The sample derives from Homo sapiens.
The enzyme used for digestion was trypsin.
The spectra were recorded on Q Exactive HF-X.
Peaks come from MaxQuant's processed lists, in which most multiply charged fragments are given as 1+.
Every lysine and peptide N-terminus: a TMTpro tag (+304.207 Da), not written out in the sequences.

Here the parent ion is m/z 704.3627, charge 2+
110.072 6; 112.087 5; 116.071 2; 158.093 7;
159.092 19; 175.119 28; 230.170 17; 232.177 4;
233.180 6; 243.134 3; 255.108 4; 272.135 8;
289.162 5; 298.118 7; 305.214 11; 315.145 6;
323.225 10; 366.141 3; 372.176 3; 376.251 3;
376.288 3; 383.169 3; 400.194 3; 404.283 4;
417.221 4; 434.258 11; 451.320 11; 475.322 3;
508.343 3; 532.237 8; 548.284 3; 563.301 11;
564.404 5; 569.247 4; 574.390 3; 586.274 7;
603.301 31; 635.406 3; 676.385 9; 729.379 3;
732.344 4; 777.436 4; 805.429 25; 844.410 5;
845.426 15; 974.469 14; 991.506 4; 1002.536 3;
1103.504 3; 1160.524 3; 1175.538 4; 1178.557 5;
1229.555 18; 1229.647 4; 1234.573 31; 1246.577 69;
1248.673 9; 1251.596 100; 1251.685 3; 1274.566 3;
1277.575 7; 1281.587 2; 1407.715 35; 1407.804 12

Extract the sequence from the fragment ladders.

Given a precursor m/z of 704.3627 and a charge of 2+, the neutral mass equals 1406.711 Da.

From a start of water plus a proton (19.018), the y ions read from the C-terminal end:
y1 175.119: +156.101 = R
y2 289.162: +114.043 = N
y3 417.221: +128.059 = Q
y4 603.301: +186.080 = W
y5 732.344: +129.043 = E
y6 845.426: +113.082 = L/I
y7 974.469: +129.043 = E
Delta (MH+ - last y): 433.25 = E with the terminal +304.21

Here is the b series, read from the N-terminus and starting from a proton (1.007):
b1 434.258: +433.251 = E with the terminal +304.21
b2 563.301: +129.043 = E
b3 676.385: +113.084 = L/I
b4 805.429: +129.044 = E
b5 991.506: +186.077 = W
From the end of the b ladder to the whole peptide (MH+, less water): 398.20 = unidentified residues

The matched peptide is EELEWQNR, calculated mass 1406.711 Da. Caveat: nothing in these steps tells L from I.

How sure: 99%
Peak labels: y_1 at 175.119 | y_2 at 289.162 | y_3 at 417.221 | y_4 at 603.301 | y_5 at 732.344 | y_6 at 845.426 | y_7 at 974.469 | b_1 at 434.258 | b_2 at 563.301 | b_3 at 676.385 | b_4 at 805.429 | b_5 at 991.506 | y_1-NH3 at 158.093 | y_2-NH3 at 272.135 | y_3-NH3 at 400.194 | y_4-NH3 at 586.274 | a_4 at 777.436 | prec at 1407.715 | int ELE at 372.176 | imm(R-NH3) at 112.087 | imm(W) at 159.092 | whole tag at 305.214